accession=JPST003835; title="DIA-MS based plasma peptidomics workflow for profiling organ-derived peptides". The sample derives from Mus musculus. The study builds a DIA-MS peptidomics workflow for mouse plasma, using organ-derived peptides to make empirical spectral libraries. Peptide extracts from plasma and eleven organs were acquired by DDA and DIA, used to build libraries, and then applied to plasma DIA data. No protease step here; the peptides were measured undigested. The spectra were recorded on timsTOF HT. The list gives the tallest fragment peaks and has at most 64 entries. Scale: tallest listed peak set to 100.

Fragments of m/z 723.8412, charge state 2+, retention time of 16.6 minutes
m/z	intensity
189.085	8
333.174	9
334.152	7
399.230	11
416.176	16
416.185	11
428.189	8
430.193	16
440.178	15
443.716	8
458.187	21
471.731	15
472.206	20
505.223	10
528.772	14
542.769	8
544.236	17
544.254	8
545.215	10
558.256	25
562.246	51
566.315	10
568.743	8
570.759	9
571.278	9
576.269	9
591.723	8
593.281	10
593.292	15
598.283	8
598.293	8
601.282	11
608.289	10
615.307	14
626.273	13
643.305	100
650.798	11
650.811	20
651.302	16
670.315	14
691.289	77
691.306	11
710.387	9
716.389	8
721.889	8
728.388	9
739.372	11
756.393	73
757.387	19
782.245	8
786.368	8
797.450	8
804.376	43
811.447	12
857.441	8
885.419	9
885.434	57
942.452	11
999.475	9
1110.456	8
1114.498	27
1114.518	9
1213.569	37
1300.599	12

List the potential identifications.
1. DEKGNVLEGGDVSGA, probability 99%

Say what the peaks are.
333.174	y4+
430.193	b4+
471.731	b9++
505.223	y6+
544.236	b5+
562.246	y7+
593.292	y13-NH3++
598.283	b12-H2O++
615.307	a6+
626.273	b6-NH3+
643.305	b6+
650.811	b13++
670.315	b14-H2O++
691.289	y8+
728.388	a7+
739.372	b7-NH3+
756.393	b7+
786.368	y9-H2O+
804.376	y9+
857.441	a8+
885.434	b8+
942.452	b9+
999.475	b10+
1114.498	b11+
1213.569	b12+
1300.599	b13+

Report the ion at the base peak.
The ion b6+ accounts for m/z 643.305: the first 6 residues (DEKGNV), charge 1+.